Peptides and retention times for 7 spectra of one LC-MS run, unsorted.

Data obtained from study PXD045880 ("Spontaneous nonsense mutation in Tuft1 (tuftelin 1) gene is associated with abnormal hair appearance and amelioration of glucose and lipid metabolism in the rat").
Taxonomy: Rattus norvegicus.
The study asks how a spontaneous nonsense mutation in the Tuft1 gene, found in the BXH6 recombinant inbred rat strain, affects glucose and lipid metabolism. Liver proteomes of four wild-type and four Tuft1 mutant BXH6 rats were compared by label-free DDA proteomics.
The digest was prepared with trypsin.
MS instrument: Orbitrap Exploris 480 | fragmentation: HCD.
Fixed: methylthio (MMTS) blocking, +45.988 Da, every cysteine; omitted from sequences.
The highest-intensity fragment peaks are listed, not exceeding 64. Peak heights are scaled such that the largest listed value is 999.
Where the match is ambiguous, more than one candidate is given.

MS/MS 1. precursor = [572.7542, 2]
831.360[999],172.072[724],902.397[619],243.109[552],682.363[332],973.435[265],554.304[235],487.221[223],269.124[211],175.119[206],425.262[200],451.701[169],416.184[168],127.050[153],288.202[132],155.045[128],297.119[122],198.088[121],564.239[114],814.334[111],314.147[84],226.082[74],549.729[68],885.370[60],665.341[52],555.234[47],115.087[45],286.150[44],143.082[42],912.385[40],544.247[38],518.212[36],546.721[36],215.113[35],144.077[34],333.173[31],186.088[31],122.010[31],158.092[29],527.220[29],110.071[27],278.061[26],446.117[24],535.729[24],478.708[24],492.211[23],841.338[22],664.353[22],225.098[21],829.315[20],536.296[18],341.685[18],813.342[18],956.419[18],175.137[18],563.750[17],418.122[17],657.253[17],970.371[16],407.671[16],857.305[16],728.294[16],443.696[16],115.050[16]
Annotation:
y1 +R: 175.119
y2 +L: 288.202
y3 +H: 425.262
y4 +E: 554.304
y5 +Q: 682.363
y5++: 341.685
y6 +C: 831.360
y6++: 416.184
y7 +A: 902.397
y7++: 451.701
y8 +A: 973.435
y8++: 487.221
y9++ +N: 544.247
b2 +GN: 172.072
b3 +A: 243.109
b4 +A: 314.147
b8: 857.305
y1-NH3: 158.092
y4-H2O: 536.296
y5-H2O: 664.353
y5-NH3: 665.341
y5-NH3++: 333.173
y6-H2O: 813.342
y6-NH3: 814.334
y6-NH3++: 407.671
y7-NH3: 885.370
y8-NH3++: 478.708
y9-NH3++: 535.729
b2-NH3: 155.045
b3-H2O: 225.098
b3-NH3: 226.082
b4-NH3: 297.119
b5-NH3: 446.117
a2: 144.077
a3: 215.113
a4: 286.150
p-H2O++: 563.750
p-NH3++: 564.239
internal-AA-CO: 115.087
internal-AA: 143.082
internal-NA: 186.088
internal-CQ: 278.061
immonium H: 110.071
Match: GNAACQEHLR (0.99)
tR = 25.1 min

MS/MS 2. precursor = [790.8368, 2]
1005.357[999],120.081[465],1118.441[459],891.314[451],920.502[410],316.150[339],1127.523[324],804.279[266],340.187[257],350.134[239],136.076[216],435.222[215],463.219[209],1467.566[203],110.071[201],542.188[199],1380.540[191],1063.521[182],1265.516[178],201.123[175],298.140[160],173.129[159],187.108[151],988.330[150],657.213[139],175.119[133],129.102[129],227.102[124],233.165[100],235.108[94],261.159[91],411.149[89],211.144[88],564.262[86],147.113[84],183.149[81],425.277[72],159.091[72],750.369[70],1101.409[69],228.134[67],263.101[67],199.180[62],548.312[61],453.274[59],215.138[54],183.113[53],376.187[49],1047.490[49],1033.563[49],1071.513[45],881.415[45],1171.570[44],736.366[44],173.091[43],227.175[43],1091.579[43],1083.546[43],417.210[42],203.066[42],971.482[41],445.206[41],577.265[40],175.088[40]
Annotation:
y1 +R: 175.119
y3 +SC: 411.149
y4 +M: 542.188
y5 +D: 657.213
y6 +F: 804.279
y7 +S: 891.314
y8 +N: 1005.357
y9 +L: 1118.441
y10 +F: 1265.516
y11 +D: 1380.540
y12 +S: 1467.566
b2 +IS: 201.123
b3 +D: 316.150
b4 +F: 463.219
y8-NH3: 988.330
y9-NH3: 1101.409
b2-H2O: 183.113
b3-H2O: 298.140
b4-H2O: 445.206
a2: 173.129
a4: 435.222
internal-SD: 203.066
internal-LN: 228.134
internal-FL-CO: 233.165
internal-SF: 235.108
internal-FL: 261.159
internal-DF: 263.101
internal-SDF: 350.134
internal-DFL: 376.187
immonium F: 120.081
Match: ISDFLNSFDMSCR (0.99)
tR = 108.0 min

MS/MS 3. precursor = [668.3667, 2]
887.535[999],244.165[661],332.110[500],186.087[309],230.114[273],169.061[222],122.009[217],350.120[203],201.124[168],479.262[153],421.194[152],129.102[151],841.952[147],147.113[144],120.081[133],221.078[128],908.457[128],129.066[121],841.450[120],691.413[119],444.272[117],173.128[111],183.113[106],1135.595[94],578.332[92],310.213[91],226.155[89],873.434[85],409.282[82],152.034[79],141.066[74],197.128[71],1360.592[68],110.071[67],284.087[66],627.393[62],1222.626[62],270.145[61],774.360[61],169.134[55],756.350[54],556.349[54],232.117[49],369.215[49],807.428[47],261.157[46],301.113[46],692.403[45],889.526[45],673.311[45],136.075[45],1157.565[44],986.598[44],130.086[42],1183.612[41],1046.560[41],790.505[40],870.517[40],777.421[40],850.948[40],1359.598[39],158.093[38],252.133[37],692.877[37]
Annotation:
y1 +K: 147.113
y2 +N: 261.157
y4 +FA: 479.262
y5 +V: 578.332
y6 +L: 691.413
y8 +PV: 887.535
y8++: 444.272
y9 +V: 986.598
y10 +C: 1135.595
y11 +S: 1222.626
b2 +LS: 201.124
b3 +C: 350.120
y1-H2O: 129.102
y1-NH3: 130.086
y8-NH3: 870.517
b2-H2O: 183.113
b3-H2O: 332.110
a2: 173.128
internal-AN-CO: 158.093
internal-VP-CO: 169.134
internal-AN: 186.087
internal-VP: 197.128
internal-PVL: 310.213
internal-VPVL: 409.282
internal-PVLVF: 556.349
immonium F: 120.081
Match: LSCVPVLVFANK (0.99)
tR = 110.3 min

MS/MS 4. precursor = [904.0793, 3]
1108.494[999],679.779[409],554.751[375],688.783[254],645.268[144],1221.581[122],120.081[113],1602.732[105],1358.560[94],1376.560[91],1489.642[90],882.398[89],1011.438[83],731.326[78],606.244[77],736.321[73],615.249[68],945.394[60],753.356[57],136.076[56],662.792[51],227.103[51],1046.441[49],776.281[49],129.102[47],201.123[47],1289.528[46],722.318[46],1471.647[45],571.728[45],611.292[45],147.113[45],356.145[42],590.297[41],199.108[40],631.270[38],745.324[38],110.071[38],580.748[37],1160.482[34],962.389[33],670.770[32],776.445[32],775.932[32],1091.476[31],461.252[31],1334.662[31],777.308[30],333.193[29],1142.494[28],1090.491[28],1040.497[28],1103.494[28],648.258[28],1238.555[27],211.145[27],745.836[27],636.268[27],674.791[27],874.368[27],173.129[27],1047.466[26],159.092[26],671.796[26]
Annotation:
y1 +K: 147.113
y2 +W: 333.193
y3 +Q: 461.252
y4 +E: 590.297
y5 +Y: 753.356
y6 +E: 882.398
y7 +E: 1011.438
y8 +P: 1108.494
y8++: 554.751
y9 +L: 1221.581
y9++: 611.292
y10 +L: 1334.662
b8: 945.394
b9 +T: 1046.441
b11 +GG: 1160.482
b11++: 580.748
b12 +E: 1289.528
b12++: 645.268
b13 +S: 1376.560
b13++: 688.783
b14 +L: 1489.642
b14++: 745.324
b15 +L: 1602.732
y1-H2O: 129.102
y8-H2O: 1090.491
y8-NH3: 1091.476
b12-H2O++: 636.268
b13-H2O: 1358.560
b13-H2O++: 679.779
b14-H2O: 1471.647
internal-SL-CO: 173.129
internal-PT: 199.108
internal-SL: 201.123
internal-LP: 211.145
internal-PE: 227.103
internal-PEE: 356.145
immonium H: 110.071
immonium F: 120.081
immonium Y: 136.076
immonium W: 159.092
Match: FPTLEHCATGGESLLPEEYEQWK (0.99)
tR = 101.5 min

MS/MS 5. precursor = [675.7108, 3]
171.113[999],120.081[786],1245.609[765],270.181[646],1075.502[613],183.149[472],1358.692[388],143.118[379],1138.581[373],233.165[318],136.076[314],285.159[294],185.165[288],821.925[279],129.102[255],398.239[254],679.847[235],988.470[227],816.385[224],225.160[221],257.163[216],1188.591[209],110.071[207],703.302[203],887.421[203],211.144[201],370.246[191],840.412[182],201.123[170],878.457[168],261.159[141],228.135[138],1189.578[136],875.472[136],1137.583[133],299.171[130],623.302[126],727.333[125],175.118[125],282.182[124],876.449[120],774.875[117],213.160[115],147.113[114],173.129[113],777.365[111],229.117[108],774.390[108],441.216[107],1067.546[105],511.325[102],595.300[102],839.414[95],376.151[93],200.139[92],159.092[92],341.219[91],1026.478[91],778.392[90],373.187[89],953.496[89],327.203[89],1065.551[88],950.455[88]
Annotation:
y1 +R: 175.118
y3 +HE: 441.216
y5 +CI: 703.302
y6 +L: 816.385
y7 +A: 887.421
y8 +T: 988.470
y9 +S: 1075.502
y10 +L: 1188.591
y11 +G: 1245.609
y11++: 623.302
y12 +I: 1358.692
y12++: 679.847
y16++: 821.925
y17++ +I: 878.457
b2 +VA: 171.113
b3 +V: 270.181
b6 +IGA: 511.325
a2: 143.118
internal-LS-CO: 173.129
internal-VI-CO: 185.165
internal-LS: 201.123
internal-VI: 213.160
internal-AGV: 228.135
internal-IGAG: 299.171
internal-GVIG: 327.203
internal-AVIG: 341.219
immonium H: 110.071
Match: VAVIGAGVIGLSTALCIHER (0.90)
tR = 110.9 min

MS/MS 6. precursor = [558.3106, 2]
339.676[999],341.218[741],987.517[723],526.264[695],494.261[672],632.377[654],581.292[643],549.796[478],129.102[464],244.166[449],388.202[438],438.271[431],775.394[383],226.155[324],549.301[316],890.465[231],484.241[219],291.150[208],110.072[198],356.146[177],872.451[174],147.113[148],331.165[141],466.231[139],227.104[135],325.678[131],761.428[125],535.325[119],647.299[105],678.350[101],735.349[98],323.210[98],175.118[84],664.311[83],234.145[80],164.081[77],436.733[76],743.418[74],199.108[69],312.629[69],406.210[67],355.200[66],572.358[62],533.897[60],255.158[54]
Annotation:
y1 +K: 147.113
y2 +P: 244.166
y3 +P: 341.218
y4 +P: 438.271
y5 +P: 535.325
y6 +P: 632.377
y7 +E: 761.428
y8 +E: 890.465
y9 +P: 987.517
y9++: 494.261
b2 +KP: 226.155
b3 +E: 355.200
b4 +E: 484.241
b5 +P: 581.292
b5++: 291.150
b6 +P: 678.350
b6++: 339.676
b7 +P: 775.394
b7++: 388.202
b8 +P: 872.451
b8++: 436.733
y1-H2O: 129.102
y3-H2O: 323.210
y7-H2O: 743.418
b4-H2O: 466.231
b6-NH3++: 331.165
p-H2O++: 549.301
p-NH3++: 549.796
internal-PE-CO: 199.108
internal-PE: 227.104
internal-PEE: 356.146
Match: KPEEPPPPPK (0.99)
tR = 20.2 min

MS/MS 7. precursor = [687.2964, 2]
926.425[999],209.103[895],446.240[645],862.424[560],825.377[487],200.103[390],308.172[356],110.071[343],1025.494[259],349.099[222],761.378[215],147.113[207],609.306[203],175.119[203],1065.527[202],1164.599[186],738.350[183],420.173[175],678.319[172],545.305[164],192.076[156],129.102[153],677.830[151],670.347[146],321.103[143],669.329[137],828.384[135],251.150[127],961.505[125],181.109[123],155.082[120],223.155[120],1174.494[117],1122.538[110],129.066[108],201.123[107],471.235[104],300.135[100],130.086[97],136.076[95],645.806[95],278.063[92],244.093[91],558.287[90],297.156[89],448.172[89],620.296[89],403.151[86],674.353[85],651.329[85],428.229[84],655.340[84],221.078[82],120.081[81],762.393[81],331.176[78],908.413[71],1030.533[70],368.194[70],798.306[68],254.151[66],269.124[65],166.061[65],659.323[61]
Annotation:
y1 +R: 175.119
y5: 609.306
y6 +E: 738.350
y7 +S: 825.377
y8 +T: 926.425
y9 +V: 1025.494
y10 +C: 1174.494
b2 +AG: 129.066
b3 +A: 200.103
b4 +C: 349.099
b5 +V: 448.172
y5-CH4SO: 545.305
y7-CH4SO: 761.378
y8-CH4SO: 862.424
y8-H2O: 908.413
a4: 321.103
a5: 420.173
internal-GAC: 278.063
Match: AGACVTSESTVM[Oxidation]R (0.99)
tR = 36.2 min